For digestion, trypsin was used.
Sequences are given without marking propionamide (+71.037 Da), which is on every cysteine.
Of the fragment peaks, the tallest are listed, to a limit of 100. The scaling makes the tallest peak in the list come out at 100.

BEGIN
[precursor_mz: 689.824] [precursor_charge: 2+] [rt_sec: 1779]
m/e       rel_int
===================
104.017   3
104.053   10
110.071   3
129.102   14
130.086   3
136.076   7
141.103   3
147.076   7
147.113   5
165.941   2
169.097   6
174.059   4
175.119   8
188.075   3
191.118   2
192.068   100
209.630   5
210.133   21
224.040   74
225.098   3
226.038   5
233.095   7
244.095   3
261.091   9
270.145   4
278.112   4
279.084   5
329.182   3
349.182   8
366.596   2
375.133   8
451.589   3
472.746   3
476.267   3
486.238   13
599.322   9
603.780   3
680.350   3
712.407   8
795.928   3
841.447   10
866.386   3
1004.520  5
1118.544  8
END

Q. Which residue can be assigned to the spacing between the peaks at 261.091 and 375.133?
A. The interval measures 114.042 and matches asparagine (N), residue mass 114.043.

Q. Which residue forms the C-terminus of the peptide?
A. Arginine, symbol R.

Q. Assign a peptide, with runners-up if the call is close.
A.
#1 MENYELIHSSR [very strong, 99%]

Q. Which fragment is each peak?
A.
mz,ion
104.053,imm. M
110.071,imm. H
136.076,imm. Y
175.119,y1
233.095,a2
261.091,b2
349.182,y3
375.133,b3
486.238,y4
599.322,y5
712.407,y6
841.447,y7
1004.520,y8
1118.544,y9

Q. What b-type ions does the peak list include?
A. b2 and b3.

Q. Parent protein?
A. Nischarin (Nisch, Q80TM9), residues 1393 to 1403.

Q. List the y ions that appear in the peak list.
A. y1, y3, y4, y5, y6, y7, y8 and y9.